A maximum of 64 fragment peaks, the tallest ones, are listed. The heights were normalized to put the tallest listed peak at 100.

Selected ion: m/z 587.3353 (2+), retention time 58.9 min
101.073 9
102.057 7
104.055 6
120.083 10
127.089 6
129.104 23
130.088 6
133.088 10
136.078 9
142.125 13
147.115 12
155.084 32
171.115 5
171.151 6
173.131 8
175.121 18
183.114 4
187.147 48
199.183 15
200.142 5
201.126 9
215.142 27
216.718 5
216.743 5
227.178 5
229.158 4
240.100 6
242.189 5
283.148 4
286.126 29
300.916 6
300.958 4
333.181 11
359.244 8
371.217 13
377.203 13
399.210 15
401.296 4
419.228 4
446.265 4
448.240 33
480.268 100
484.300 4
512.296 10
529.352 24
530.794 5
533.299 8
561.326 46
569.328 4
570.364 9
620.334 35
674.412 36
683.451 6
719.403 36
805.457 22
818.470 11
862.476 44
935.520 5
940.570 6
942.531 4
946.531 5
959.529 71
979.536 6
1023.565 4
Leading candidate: ITPGMLLAAMR
Estimated confidence: almost certain, 99%
Modified residues: none
Monoisotopic mass: 1172.6410 Da
Precursor error: +12.8 ppm
Intensity explained: 60%
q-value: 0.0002
From protein: Dihydroxy-acid dehydratase (ilvD, A0A1D2L842)
Residues: 124-134
Organism: Brochothrix thermosphacta
Measured neutral mass: 1172.656 Da
Matched peaks:
101.073 9 ?
102.057 7 ?
104.055 6 Imm-M
120.083 10 ?
127.089 6 PG-CO internal
129.104 23 ?
130.088 6 ?
133.088 10 ?
136.078 9 ?
142.125 13 ?
147.115 12 ?
155.084 32 PG internal
171.115 5 ?
171.151 6 ?
173.131 8 ?
175.121 18 y1
183.114 4 ?
187.147 48 a2
199.183 15 LL-CO internal
200.142 5 ?
201.126 9 ?
215.142 27 b2
216.718 5 ?
216.743 5 ?
227.178 5 LL internal
229.158 4 ?
240.100 6 ?
242.189 5 ?
283.148 4 ?
286.126 29 PGM internal
300.916 6 ?
300.958 4 ?
333.181 11 ?
359.244 8 ?
371.217 13 ?
377.203 13 y3
399.210 15 PGML internal
401.296 4 ?
419.228 4 ?
446.265 4 ?
448.240 33 y4
480.268 100 y9++
484.300 4 ?
512.296 10 PGMLL internal
529.352 24 ?
530.794 5 y10++
533.299 8 ?
561.326 46 y5
569.328 4 ?
570.364 9 ?
620.334 35 ?
674.412 36 y6
683.451 6 ?
719.403 36 ?
805.457 22 y7
818.470 11 ?
862.476 44 y8
935.520 5 ?
940.570 6 ?
942.531 4 ?
946.531 5 ?
959.529 71 y9
979.536 6 ?
1023.565 4 ?
Looks chimeric with: IKQSLIEQVVSSLGEK, charge 3, m/z 586.68; its peaks: y1 147.115, b2 242.189, y3 333.181, y4 446.265, y5 533.299, y6 620.334, b6 683.451, y7 719.403, y8 818.470, y9 946.531

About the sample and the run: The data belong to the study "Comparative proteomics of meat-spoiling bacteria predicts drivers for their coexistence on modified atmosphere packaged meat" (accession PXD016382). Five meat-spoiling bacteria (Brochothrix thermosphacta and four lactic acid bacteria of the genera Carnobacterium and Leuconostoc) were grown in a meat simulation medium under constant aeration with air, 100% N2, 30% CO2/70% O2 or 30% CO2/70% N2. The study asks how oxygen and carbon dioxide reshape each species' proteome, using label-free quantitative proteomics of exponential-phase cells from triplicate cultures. Recorded for this sample: material: bacterial cells; medium: meat simulation medium; time: exponential growth phase. Cleaved with trypsin. Mass spectrometer: Q Exactive HF-X. Fragmentation method: HCD.